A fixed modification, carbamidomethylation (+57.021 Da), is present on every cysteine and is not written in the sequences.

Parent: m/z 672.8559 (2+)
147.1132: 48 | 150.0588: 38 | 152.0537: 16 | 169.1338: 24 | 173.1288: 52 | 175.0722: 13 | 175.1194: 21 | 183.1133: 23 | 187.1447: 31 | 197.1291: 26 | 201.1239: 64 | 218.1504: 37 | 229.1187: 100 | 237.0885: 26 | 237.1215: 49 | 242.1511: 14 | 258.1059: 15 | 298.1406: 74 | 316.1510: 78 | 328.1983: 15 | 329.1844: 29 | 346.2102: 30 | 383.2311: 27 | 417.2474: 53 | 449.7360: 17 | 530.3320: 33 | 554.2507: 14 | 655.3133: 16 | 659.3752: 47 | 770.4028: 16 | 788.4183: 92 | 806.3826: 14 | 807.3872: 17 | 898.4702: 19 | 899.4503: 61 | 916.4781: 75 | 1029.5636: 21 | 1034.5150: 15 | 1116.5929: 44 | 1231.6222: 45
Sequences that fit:
  IDSLQEELAQAK [0.99]
PTMs: none | Chemical formula: C57H97N15O22 | Monoisotopic mass: 1343.6933 Da | Error: +3.0 ppm | Share of listed intensity explained: 70% | Precursor neutral mass: 1343.697 Da
Interpreted peaks: 147.1132 y1, 218.1504 y2, 346.2102 y3, 417.2474 y4, 530.3320 y5, 659.3752 y6, 788.4183 y7, 916.4781 y8, 1029.5636 y9, 1116.5929 y10, 1231.6222 y11, 229.1187 b2, 316.1510 b3, 328.1983 y3-H2O, 329.1844 y3-NH3, 770.4028 y7-H2O, 898.4702 y8-H2O, 899.4503 y8-NH3, 449.7360 y8-H2O++, 298.1406 b3-H2O, 201.1239 a2, 242.1511 int LQ

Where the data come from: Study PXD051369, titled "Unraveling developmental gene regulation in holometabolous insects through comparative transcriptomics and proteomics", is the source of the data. Source organism: Bombyx mori. The sample: material: whole animal; time: pupa, day 3 post-pupation; stage: pupa. The digestion used trypsin. Setup: Orbitrap Exploris 480, HCD.